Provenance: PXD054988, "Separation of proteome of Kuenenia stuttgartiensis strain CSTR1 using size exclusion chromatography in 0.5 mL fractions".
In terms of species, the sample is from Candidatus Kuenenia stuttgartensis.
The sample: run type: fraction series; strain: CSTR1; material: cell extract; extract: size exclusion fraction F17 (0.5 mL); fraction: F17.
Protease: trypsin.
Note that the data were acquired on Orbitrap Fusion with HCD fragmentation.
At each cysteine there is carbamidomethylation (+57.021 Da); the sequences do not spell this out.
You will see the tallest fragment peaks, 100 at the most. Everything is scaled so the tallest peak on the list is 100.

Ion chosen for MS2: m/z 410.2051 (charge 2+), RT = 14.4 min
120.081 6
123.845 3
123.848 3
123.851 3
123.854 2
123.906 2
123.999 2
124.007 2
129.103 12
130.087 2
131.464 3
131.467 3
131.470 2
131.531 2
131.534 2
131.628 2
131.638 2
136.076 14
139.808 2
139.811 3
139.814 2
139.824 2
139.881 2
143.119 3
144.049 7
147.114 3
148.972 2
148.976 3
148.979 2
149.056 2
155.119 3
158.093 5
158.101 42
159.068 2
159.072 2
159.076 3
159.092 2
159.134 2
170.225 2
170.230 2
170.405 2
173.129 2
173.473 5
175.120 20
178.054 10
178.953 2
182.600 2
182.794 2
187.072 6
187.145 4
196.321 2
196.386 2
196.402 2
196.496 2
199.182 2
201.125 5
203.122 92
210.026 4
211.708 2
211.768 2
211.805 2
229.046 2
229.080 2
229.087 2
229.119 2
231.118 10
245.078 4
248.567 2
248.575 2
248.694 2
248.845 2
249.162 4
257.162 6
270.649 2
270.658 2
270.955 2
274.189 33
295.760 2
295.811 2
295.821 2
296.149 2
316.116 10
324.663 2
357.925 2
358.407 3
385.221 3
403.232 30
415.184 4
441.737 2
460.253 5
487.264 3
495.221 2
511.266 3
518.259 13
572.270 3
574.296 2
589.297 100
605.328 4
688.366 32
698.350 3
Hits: {"MVADEVR": 0.99}
Chemical formula: C33H58N10O12S; Precursor mass error: +0.0 ppm; Matched intensity: 59%; Backbone bonds with an ion: 6 of 6; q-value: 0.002; Cleavage: one end was not made by the enzyme
Peak annotations: 158.09 -> y1-NH3 | 159.08 -> int(AD-CO) | 175.12 -> y1 | 187.07 -> int(AD) | 201.13 -> int(EV-CO) | 203.12 -> a2 | 229.12 -> int(EV) | 231.12 -> b2 | 245.08 -> int(DE) | 257.16 -> y2-NH3 | 274.19 -> y2 | 316.12 -> int(ADE) | 385.22 -> y3-H2O | 403.23 -> y3 | 415.18 -> int(VADE) | 518.26 -> y4 | 572.27 -> y5-NH3 | 589.30 -> y5 | 688.37 -> y6